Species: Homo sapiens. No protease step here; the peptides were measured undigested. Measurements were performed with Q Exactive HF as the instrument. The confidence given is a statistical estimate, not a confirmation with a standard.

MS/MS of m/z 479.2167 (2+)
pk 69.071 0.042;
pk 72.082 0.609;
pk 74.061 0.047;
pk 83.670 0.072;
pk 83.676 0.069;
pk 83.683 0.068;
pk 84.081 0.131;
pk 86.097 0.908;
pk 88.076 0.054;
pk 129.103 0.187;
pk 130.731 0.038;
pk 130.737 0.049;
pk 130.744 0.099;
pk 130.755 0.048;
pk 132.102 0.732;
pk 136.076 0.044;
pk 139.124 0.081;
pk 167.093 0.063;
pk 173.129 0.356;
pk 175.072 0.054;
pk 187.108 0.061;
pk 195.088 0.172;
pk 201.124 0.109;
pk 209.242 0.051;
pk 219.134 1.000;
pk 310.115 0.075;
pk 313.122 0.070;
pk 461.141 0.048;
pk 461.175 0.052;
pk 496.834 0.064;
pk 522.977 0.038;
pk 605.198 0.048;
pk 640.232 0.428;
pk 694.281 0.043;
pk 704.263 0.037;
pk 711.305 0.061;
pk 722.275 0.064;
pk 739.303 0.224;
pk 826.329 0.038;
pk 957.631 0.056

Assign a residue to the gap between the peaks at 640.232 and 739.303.
Observed difference: 99.071. Matching residue: valine (V). Residue mass: 99.068.

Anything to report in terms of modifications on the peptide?
Negative.

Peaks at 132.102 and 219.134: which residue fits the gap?
Gap 87.032: serine (S), residue mass 87.032.

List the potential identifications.
GHDNTDVSI 0.99

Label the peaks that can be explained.
72.082 [imm. V], 74.061 [imm. T], 86.097 [imm. L/I], 132.102 [y1], 167.093 [a2], 187.108 [internal VS], 195.088 [b2], 201.124 [y2-H2O], 219.134 [y2], 310.115 [b3], 640.232 [b6], 711.305 [a7], 722.275 [b7-NH3], 739.303 [b7], 826.329 [b8]